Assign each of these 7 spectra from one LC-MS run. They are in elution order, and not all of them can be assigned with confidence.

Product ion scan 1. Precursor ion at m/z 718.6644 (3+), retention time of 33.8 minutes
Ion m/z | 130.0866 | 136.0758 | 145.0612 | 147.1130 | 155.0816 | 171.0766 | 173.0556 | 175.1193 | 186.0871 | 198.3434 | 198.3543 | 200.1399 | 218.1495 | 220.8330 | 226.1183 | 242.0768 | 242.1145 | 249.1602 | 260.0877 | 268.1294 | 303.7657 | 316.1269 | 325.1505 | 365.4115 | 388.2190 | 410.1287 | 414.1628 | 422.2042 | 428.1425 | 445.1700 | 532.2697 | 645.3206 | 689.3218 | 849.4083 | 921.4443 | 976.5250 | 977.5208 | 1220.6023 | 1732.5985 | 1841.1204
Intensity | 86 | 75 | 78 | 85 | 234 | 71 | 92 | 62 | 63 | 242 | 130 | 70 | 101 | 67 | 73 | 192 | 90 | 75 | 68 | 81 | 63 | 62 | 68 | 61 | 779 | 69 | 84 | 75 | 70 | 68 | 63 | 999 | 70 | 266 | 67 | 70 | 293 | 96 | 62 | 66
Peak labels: 147.11 = y1 +K; 218.15 = y2 +A; 388.22 = y4 +P(+15.99)G; 532.27 = y6 +GS; 645.32 = y7 +P(+15.99); 849.41 = y9 +GF; 145.06 = b2 +GS; 260.09 = b3 +D; 445.17 = b5 +GQ; 130.09 = y1-NH3; 200.14 = y2-H2O; 242.08 = b3-H2O; 428.14 = b5-NH3; 155.08 = int. PG; 171.08 = int. P(+15.99)G; 173.06 = int. DG; 186.09 = int. GQ; 226.12 = int. QP; 242.11 = int. P(+15.99)GA; 268.13 = int. GPP(+15.99); 325.15 = int. GPP(+15.99)G; 422.20 = int. PGPP(+15.99)G
Candidate peptides: {"GSDGQPGPP(+15.99)GPP(+15.99)GTAGFP(+15.99)GSP(+15.99)GAK": 0.10, "GSDGQP(+15.99)GPP(+15.99)GPPGTAGFP(+15.99)GSP(+15.99)GAK": 0.10, "GSDGQP(+15.99)GPPGPP(+15.99)GTAGFP(+15.99)GSP(+15.99)GAK": 0.10}
The peaks do not settle the modification site.
Observed mass: 2152.971 Da

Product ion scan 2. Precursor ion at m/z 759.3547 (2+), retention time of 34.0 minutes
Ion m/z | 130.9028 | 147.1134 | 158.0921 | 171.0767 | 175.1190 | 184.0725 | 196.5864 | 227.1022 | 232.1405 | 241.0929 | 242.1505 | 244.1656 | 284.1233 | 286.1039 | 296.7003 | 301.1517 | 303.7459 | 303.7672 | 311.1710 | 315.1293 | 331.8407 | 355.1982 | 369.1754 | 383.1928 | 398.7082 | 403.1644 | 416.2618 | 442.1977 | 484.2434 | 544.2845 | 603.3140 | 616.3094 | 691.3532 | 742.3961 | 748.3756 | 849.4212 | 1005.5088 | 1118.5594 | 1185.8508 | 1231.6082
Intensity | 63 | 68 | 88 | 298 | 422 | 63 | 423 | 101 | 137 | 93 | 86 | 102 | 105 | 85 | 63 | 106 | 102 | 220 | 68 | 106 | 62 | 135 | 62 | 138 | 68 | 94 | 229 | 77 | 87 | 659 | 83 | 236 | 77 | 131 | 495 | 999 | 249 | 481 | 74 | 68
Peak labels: 175.12 = y1 +R; 232.14 = y2 +G; 544.28 = y6; 691.35 = y7 +F; 748.38 = y8 +G; 849.42 = y9 +T; 1005.51 = y11 +GV; 1118.56 = y12 +P(+15.99); 1231.61 = y13 +P(+15.99); 616.31 = y13(2+); 158.09 = y1-NH3; 171.08 = int. GP(+15.99); 227.10 = int. P(+15.99)P(+15.99); 284.12 = int. GP(+15.99)P(+15.99); 383.19 = int. P(+15.99)P(+15.99)GV; 484.24 = int. P(+15.99)P(+15.99)GVT
Candidate peptides: {"GDGGP(+15.99)P(+15.99)GVTGFP(+15.99)GAAGR": 0.75}
Observed mass: 1516.695 Da

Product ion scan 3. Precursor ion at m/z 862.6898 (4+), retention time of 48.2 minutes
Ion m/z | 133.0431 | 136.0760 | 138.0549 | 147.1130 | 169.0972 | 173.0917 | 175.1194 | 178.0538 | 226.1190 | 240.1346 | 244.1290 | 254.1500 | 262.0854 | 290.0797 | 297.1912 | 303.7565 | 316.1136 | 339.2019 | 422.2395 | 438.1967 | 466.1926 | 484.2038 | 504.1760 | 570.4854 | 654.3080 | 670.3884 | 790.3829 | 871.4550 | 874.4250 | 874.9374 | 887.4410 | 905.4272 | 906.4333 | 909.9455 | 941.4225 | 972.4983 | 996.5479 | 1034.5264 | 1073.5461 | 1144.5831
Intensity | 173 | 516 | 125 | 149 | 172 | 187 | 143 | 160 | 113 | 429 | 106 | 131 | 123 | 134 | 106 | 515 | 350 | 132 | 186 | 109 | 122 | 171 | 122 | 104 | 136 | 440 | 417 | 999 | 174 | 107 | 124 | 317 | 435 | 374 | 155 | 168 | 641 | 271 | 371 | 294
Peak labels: 147.11 = y1 +K; 871.46 = y9; 972.50 = y10 +T; 1073.55 = y11 +T; 1144.58 = y12 +A; 316.11 = b3 +AED; 484.20 = b5 +AP; 941.42 = b9; 790.38 = b15(2+); 874.43 = b17(2+) +PA; 909.95 = b18(2+) +A; 466.19 = b5-H2O; 173.09 = a2; 226.12 = int. TAA-H2O; 240.13 = int. APA; 244.13 = int. TAA; 297.19 = int. PAK; 339.20 = int. VPAA
Candidate peptides: {"AEDAPAKEEPKQADVPAAVTAAAAATTPAAEDVAAK selected as M+1": 0.90}
Modified residues: none | From protein: Neuromodulin (GAP43, A0A5F5PTB2) | Taxon: Equus caballus | Observed mass: 3446.730 Da (M+1 peak)

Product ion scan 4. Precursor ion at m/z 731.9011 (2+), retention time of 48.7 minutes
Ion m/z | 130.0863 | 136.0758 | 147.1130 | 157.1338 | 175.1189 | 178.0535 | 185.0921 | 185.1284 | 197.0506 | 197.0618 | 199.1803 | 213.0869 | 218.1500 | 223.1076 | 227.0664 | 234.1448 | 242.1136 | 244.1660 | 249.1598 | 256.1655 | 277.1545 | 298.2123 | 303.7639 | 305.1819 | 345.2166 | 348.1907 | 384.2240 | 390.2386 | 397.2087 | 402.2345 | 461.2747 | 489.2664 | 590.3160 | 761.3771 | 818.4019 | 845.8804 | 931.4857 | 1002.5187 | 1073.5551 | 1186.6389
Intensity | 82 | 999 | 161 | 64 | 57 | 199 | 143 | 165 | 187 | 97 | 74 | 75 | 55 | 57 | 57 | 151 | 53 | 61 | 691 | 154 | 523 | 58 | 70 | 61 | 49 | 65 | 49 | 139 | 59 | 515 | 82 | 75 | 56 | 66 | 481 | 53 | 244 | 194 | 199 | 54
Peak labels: 147.11 = y1 +K; 218.15 = y2 +A; 305.18 = y3 +S; 402.23 = y4 +P; 489.27 = y5 +S; 590.32 = y6 +T; 761.38 = y8 +GN; 818.40 = y9 +G; 931.49 = y10 +L; 1002.52 = y11 +A; 1073.56 = y12 +A; 1186.64 = y13 +L; 277.15 = b2 +YL; 390.24 = b3 +L; 461.27 = b4 +A; 130.09 = y1-NH3; 384.22 = y4-H2O; 249.16 = a2; 157.13 = int. LA-CO; 185.09 = int. SP; 185.13 = int. LA; 256.17 = int. LAA; 298.21 = int. LLA; 136.08 = imm Y
Candidate peptides: {"YLLAALGGNTSPSAK": 0.99}
Modified residues: none | From protein: Large ribosomal subunit protein P2 (RPLP2, Q6X9Z5) | Taxon: Equus caballus | Observed mass: 1461.788 Da

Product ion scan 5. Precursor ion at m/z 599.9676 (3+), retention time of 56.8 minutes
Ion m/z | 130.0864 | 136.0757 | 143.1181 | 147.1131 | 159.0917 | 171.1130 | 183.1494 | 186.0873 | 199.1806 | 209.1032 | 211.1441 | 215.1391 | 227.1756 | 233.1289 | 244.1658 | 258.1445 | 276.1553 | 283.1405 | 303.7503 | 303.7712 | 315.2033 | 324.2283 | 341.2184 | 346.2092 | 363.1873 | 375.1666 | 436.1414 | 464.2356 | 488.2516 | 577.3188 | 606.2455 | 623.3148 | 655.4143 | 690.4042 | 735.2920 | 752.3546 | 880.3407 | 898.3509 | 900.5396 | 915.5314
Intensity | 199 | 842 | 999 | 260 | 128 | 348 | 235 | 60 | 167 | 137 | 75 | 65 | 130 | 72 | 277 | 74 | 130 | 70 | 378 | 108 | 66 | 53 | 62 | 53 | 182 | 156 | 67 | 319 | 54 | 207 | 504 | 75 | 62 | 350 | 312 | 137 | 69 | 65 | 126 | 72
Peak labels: 147.11 = y1 +K; 276.16 = y2 +E; 363.19 = y3 +S; 464.24 = y4 +T; 577.32 = y5 +L; 690.40 = y6 +L; 900.54 = y8 +PI; 171.11 = b2 +GL; 606.25 = b6; 735.29 = b7 +E; 898.35 = b8 +Y; 130.09 = y1-NH3; 258.14 = y2-H2O; 880.34 = b8-H2O; 143.12 = a2; 183.15 = int. PI-CO; 186.09 = int. GQ; 199.18 = int. IL-CO; 211.14 = int. PI; 215.14 = int. LT; 227.18 = int. IL; 283.14 = int. PGQ; 324.23 = int. PIL; 436.14 = int. E(+23.96)PGQ; 136.08 = imm Y
Candidate peptides: {"GLEPGQEYPILLTSEK with an aluminium ion in place of three protons (+23.958 Da); the site is not settled": 0.90}
From protein: Tenascin (TNC, A0A3Q2HD92) | Taxon: Equus caballus | Observed mass: 1796.881 Da

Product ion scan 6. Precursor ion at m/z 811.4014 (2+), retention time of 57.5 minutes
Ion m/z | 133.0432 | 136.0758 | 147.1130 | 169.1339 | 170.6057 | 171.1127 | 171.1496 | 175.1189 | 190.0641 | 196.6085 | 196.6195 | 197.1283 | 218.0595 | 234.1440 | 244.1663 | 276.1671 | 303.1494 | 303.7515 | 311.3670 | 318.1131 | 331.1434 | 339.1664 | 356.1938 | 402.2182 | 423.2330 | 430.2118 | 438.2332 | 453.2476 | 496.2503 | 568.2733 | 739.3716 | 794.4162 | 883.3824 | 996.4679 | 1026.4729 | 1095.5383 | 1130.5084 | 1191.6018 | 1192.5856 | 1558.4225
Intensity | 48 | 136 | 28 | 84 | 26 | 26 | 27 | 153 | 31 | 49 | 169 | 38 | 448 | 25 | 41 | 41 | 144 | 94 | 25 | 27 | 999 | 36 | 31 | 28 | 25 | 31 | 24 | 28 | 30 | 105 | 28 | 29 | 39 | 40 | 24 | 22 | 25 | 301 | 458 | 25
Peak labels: 175.12 = y1 +R; 276.17 = y2 +T; 568.27 = y4 +YE; 883.38 = y7 +AEN(+0.98); 996.47 = y8 +L; 1095.54 = y9 +V; 1192.59 = y10 +P; 218.06 = b2 +C(+57.02)G; 331.14 = b3 +L; 430.21 = b4 +V; 133.04 = a1; 190.06 = a2; 303.15 = a3; 402.22 = a4; 169.13 = int. VP-CO; 171.11 = int. GL; 197.13 = int. VP; 136.08 = imm Y
Candidate peptides: {"C(+57.02)GLVPVLAEN(+0.98)YETR": 0.90}
Modified residues: carbamidomethylation on C1 and deamidation on N10 | From protein: Serotransferrin (TF, P27425) | Taxon: Equus caballus | Observed mass: 1620.788 Da

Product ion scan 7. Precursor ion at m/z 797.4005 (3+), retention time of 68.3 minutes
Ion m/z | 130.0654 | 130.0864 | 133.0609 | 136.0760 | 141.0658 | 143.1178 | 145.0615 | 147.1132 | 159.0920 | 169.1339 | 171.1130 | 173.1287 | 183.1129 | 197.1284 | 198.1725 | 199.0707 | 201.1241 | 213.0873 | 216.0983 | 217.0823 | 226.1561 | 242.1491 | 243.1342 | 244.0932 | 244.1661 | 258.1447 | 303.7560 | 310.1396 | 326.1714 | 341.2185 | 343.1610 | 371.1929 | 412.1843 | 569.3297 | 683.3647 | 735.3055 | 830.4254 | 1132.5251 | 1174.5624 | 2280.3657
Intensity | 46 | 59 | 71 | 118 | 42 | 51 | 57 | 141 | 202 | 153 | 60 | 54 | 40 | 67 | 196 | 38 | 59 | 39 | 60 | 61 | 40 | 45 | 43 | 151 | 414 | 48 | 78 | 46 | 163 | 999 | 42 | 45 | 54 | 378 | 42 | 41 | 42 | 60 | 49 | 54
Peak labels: 147.11 = y1 +K; 244.17 = y2 +P; 341.22 = y3 +P; 171.11 = y3(2+); 130.09 = y1-NH3; 226.16 = y2-H2O; 343.16 = int. NID
Candidate peptides: {"AC(+57.02)GLNFIDLM(+15.99)VRQGNIDNPPK selected as M+2": 0.55}
Observed mass: 2389.180 Da (M+2 peak)

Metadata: Sample source (organism): Equus caballus. Conditions of this sample: material: dental pulp of cheek tooth; extract: guanidine hydrochloride extract. Protein digestion was performed with trypsin. Analysis was carried out on Q Exactive HF.